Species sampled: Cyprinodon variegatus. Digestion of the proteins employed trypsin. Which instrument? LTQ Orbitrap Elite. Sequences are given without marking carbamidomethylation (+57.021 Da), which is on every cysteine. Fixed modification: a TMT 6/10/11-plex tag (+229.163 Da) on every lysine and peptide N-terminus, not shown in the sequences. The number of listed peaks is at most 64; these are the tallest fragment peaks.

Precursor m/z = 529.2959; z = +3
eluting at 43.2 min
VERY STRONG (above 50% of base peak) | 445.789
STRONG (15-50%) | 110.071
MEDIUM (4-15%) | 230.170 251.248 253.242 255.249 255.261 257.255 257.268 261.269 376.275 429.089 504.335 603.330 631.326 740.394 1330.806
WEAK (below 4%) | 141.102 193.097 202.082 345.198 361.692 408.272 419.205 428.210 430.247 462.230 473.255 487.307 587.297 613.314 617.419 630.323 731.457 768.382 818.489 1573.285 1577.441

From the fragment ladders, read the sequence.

The neutral mass calculated from the precursor m/z 529.2959 and charge 3+ is 1584.866 Da.

Start at 19.018 (water plus a proton) and follow the y series from the C-terminus:
y1 376.275: +357.257 = K(+229.16)
y2 504.335: +128.060 = Q
y3 617.419: +113.084 = L/I
y4 731.457: +114.038 = N
y5 818.489: +87.032 = S
Intact peptide (MH+) less the final y ion: 767.38 = a stretch of undetermined residues

b ions in order from the N-terminus, measured from a proton (1.007):
b1 345.198: +344.191 = D with the terminal +229.16
b2 473.255: +128.057 = Q
b4 631.326: +158.071 = maybe A + S, or G + T; order not shown
b5 768.382: +137.056 = H

The steps fix DQ(158.071 Da)HSNLQK, where a mass stands for residues that they leave open. Mass does not tell L from I, so L stands for either.

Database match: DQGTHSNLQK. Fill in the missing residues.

The gap of 158.071 is GT, calculated 158.069.
The peptide's calculated mass is 1584.863 Da.

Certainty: 0.99
Assignments:
m/z 110.07: imm(H)
m/z 230.17: intact tag
m/z 345.20: b1
m/z 376.28: y1
m/z 419.21: b6-H2O++
m/z 428.21: b6++
m/z 473.26: b2
m/z 487.31: y2-NH3
m/z 504.34: y2
m/z 603.33: a4
m/z 613.31: b4-H2O
m/z 617.42: y3
m/z 631.33: b4
m/z 731.46: y4
m/z 768.38: b5
m/z 818.49: y5